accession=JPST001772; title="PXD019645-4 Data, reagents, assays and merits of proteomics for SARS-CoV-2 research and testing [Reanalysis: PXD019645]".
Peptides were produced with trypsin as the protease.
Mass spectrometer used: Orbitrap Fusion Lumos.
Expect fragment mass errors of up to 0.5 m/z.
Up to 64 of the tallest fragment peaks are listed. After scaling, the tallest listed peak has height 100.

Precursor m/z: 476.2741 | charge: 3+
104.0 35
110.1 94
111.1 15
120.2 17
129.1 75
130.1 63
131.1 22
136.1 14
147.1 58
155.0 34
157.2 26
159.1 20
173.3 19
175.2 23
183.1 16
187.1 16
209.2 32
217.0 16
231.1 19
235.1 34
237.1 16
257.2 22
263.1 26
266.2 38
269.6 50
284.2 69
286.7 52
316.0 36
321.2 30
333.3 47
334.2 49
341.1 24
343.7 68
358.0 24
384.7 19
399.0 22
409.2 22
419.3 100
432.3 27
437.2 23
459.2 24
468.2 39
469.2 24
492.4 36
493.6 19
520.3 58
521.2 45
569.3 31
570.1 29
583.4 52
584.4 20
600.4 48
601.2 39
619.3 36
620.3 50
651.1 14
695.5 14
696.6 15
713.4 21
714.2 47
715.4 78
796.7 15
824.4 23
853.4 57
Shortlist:
1) KKTELIMDAIHK (0.99)
Mods: none
Formula: C63H111N17O18S
Explained intensity: 29%
Observed mass: 1425.800 Da
Residues whose order the peaks leave open: T3-L5, A9-I10
Peaks accounted for: 104.0 (Imm-M), 110.1 (Imm-H), 129.1 (y1-H2O or b2 2+), 147.1 (y1), 257.2 (b2), 266.2 (y2-H2O), 284.2 (y2), 358.0 (y6 2+), 468.2 (y4), 583.4 (y5), 584.4 (y5 13C), 600.4 (b5), 713.4 (b6), 714.2 (y6)